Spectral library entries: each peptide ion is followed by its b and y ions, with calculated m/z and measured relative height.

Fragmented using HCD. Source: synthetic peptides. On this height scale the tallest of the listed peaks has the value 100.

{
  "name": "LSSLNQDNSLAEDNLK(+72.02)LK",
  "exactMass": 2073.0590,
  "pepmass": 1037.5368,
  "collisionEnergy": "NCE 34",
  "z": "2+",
  "peaks": [[147.1128, 53, "y1"], [201.1234, 69, "b2"], [260.1969, 38, "y2"], [288.1554, 28, "b3"], [460.3130, 100, "y3"], [573.3970, 25, "y4"], [687.4399, 49, "y5"], [802.4669, 28, "y6"], [931.5095, 44, "y7"], [1002.5466, 78, "y8"], [1115.6306, 23, "y9"], [1202.6627, 27, "y10"], [1316.7056, 20, "y11"], [1431.7325, 29, "y12"]]
}

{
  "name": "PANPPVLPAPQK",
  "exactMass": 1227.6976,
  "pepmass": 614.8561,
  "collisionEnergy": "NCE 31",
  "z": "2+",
  "peaks": [[147.1128, 36, "y1"], [169.0972, 89, "b2"], [275.1714, 10, "y2"], [283.1401, 97, "b3"], [372.2242, 57, "y3"], [380.1928, 11, "b4"], [425.2633, 5, "y8^2"], [473.7896, 66, "y9^2"], [540.3140, 63, "y5"], [653.3981, 18, "y6"], [689.3981, 11, "b7"], [752.4665, 4, "y7"], [849.5193, 45, "y8"], [946.5720, 100, "y9"], [1060.6150, 10, "y10"], [1131.6521, 5, "y11"]]
}

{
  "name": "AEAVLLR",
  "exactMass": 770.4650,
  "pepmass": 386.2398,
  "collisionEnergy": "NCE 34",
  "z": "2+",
  "peaks": [[175.1190, 100, "y1"], [201.0870, 14, "b2"], [272.1241, 2, "b3"], [288.2030, 18, "y2"], [371.1925, 12, "b4"], [401.2871, 7, "y3"], [500.3555, 6, "y4"], [571.3926, 22, "y5"], [700.4352, 2, "y6"]]
}

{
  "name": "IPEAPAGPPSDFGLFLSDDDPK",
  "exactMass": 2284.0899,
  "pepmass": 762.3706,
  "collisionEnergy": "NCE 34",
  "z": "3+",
  "peaks": [[147.1128, 25, "y1"], [211.1441, 15, "b2"], [244.1656, 100, "y2"], [340.1867, 8, "b3"], [359.1925, 5, "y3"], [411.2238, 12, "b4"], [474.2195, 10, "y4"], [579.3137, 12, "b6"], [589.2464, 9, "y5"], [636.3351, 47, "b7"], [676.2784, 55, "y6"], [733.3879, 6, "b8"], [789.3625, 48, "y7"], [936.4309, 42, "y8"], [1032.4996, 44, "b11"], [1106.5364, 14, "y10"], [1179.5681, 6, "b12"], [1236.5895, 51, "b13"], [1349.6736, 10, "b14"]]
}